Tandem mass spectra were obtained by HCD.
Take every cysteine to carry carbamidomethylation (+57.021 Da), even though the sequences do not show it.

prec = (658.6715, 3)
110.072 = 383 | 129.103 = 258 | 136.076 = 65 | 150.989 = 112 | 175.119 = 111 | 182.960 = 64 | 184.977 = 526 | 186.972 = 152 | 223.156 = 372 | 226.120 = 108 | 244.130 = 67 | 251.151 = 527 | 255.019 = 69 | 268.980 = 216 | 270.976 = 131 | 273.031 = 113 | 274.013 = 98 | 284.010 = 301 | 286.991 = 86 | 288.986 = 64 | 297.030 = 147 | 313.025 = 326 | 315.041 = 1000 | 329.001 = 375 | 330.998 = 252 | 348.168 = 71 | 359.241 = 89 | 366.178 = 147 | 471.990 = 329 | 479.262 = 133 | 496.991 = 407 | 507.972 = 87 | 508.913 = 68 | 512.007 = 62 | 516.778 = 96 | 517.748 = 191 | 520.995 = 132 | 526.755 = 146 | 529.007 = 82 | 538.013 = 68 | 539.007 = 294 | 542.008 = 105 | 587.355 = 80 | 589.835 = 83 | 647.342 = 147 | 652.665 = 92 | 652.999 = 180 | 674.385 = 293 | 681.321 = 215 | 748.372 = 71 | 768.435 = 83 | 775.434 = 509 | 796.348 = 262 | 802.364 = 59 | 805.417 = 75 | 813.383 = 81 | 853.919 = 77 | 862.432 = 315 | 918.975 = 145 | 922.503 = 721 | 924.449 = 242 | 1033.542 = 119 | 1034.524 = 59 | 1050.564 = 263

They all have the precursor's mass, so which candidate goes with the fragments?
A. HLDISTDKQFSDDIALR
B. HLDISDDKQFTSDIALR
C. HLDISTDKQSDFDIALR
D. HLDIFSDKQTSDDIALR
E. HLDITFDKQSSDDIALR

Best fit: B
b and y ions matched in the spectrum: 9 for A, 19 for B, 9 for C, 9 for D and 9 for E.

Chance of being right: 99%
Marked peaks:
175.119,y(1)
359.241,y(3)
587.355,y(5)
674.385,y(6)
775.434,y(7)
922.503,y(8)
1050.564,y(9)
589.835,y(10) 2+
647.342,y(11) 2+
748.372,y(13) 2+
862.432,y(15) 2+
918.975,y(16) 2+
251.151,b(2)
366.178,b(3)
479.262,b(4)
681.321,b(6)
796.348,b(7)
924.449,b(8)
526.755,b(9) 2+
1033.542,y(9)-NH3
516.778,y(9)-H2O 2+
853.919,y(15)-NH3 2+
348.168,b(3)-H2O
517.748,b(9)-H2O 2+
223.156,a(2)
652.665,precursor-H2O 3+
652.999,precursor-NH3 3+
244.130,int(DK)
110.072,imm(H)